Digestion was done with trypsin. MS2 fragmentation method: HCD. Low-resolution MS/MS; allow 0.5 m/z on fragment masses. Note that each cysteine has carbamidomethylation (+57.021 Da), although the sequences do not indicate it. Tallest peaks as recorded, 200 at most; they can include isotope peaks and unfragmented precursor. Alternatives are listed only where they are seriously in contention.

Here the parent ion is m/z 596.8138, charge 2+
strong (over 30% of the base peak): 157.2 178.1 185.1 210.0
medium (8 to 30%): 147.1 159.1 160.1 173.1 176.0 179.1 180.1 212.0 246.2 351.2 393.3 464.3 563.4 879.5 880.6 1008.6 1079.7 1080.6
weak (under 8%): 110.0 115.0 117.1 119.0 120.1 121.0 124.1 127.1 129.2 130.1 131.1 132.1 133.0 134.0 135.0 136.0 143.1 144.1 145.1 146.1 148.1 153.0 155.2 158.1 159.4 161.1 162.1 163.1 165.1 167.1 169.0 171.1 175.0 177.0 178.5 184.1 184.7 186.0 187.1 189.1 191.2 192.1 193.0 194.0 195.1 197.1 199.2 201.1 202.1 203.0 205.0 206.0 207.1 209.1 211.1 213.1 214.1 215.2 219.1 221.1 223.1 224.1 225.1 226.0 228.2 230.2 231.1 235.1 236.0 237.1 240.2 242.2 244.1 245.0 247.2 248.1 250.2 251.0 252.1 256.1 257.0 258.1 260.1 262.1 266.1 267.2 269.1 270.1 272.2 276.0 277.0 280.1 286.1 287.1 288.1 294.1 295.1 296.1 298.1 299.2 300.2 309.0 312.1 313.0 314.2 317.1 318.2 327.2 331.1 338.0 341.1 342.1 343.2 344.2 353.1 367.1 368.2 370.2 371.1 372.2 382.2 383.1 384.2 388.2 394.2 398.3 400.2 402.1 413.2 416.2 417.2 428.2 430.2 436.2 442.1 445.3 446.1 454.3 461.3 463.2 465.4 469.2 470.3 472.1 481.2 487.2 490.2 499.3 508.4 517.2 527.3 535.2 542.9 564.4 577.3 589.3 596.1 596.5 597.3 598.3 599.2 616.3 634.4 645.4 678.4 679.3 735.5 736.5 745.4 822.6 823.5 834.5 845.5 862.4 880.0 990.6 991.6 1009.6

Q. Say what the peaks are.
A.
y1	147.1
y2	246.2
y3	393.3
y4	464.3
y5	563.4
y6	678.4
y7	735.5
y8	822.6
y9	879.5
y10	1008.6
y11	1079.7
b2	185.1
y1-H2O	129.2
y9-NH3	862.4
a2	157.2
a4	343.2
immonium F	120.1
y3+i	394.2
y4+i	465.4
y5+i	564.4
y6+i	679.3
y7+i	736.5
y8+i	823.5
y10+i	1009.6

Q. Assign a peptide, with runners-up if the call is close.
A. {"LAEGSGDVAFVK": "secure"}